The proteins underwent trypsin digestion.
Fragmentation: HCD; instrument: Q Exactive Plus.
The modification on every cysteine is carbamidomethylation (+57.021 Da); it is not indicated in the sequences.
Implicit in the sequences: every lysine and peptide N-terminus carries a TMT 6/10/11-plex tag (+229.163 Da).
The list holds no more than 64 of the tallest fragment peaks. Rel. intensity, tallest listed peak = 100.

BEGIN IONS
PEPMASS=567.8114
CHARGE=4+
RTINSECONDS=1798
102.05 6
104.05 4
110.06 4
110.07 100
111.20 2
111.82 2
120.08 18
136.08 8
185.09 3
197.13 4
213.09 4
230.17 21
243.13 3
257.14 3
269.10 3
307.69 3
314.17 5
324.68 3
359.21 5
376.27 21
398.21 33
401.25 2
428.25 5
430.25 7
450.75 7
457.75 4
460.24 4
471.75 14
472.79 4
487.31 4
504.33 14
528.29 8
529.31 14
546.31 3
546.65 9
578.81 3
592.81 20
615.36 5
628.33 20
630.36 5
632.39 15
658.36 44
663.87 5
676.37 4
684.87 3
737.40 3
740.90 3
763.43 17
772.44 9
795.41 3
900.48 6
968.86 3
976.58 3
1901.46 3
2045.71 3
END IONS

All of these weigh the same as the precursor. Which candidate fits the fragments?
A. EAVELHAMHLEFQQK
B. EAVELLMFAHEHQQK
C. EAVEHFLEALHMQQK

C.

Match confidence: 99%
Peak identities:
| m/z | ion |
|---|---|
| 376.27 | y1 |
| 504.33 | y2 |
| 632.39 | y3 |
| 763.43 | y4 |
| 900.48 | y5 |
| 450.75 | y5^2 |
| 663.87 | y9^2 |
| 737.40 | y10^2 |
| 359.21 | b1 |
| 430.25 | b2 |
| 529.31 | b3 |
| 658.36 | b4 |
| 795.41 | b5 |
| 398.21 | b5^2 |
| 471.75 | b6^2 |
| 528.29 | b7^2 |
| 592.81 | b8^2 |
| 628.33 | b9^2 |
| 684.87 | b10^2 |
| 487.31 | y2-NH3 |
| 615.36 | y3-NH3 |
| 630.36 | a4 |
| 243.13 | LE internal |
| 269.10 | HM internal |
| 314.17 | LEA internal |
| 102.05 | immonium E |
| 104.05 | immonium M |
| 110.07 | immonium H |
| 120.08 | immonium F |
| 230.17 | intact tag |